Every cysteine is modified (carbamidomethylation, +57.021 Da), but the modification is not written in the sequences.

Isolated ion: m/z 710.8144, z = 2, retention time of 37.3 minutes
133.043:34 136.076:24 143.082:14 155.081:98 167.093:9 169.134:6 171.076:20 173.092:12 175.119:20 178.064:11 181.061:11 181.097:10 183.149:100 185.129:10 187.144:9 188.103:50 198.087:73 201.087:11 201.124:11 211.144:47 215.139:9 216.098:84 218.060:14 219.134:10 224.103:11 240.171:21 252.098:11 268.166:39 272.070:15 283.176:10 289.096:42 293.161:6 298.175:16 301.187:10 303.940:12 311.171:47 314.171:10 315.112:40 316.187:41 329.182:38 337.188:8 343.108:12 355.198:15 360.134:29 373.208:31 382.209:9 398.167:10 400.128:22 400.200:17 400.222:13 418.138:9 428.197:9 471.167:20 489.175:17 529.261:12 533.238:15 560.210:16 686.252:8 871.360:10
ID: NTIAECQACGPLS (prob. 0.99)
Modified residues: only the fixed ones; Elemental formula: C56H93N17O22S2; Monoisotopic mass: 1419.6123 Da; Precursor mass error: +1.4 ppm; Protein match: Thrombospondin-4 (THBS4, F7E0P3); Protein positions: 253-265; Cleavage: one end was not made by the enzyme; Order not fixed by the main ion series: N1-T2, C6-A8, L12-S13
Interpreted peaks: 219.134: y2 | 316.187: y3 | 373.208: y4 | 533.238: y5 | 216.098: b2 | 329.182: b3 | 400.222: b4 | 529.261: b5 | 201.124: y2-H2O | 298.175: y3-H2O | 355.198: y4-H2O | 198.087: b2-H2O | 311.171: b3-H2O | 382.209: b4-H2O | 871.360: b8-NH3 | 188.103: a2 | 301.187: a3 | 268.166: int. GPL | 289.096: int. ACG | 314.171: int. IAE | 315.112: int. CGP | 360.134: int. CQA | 400.128: int. ECQ-H2O | 418.138: int. ECQ | 428.197: int. CGPL | 489.175: int. AECQ | 133.043: immonium C(cam)

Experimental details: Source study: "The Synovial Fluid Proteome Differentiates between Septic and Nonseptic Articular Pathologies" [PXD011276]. The sample derives from Equus caballus. The sample: material: synovial fluid; health: osteochondrosis; extract: ProteoMiner low-abundance protein enrichment, on-bead tryptic digest. The digest was prepared with trypsin. The data come from Q Exactive.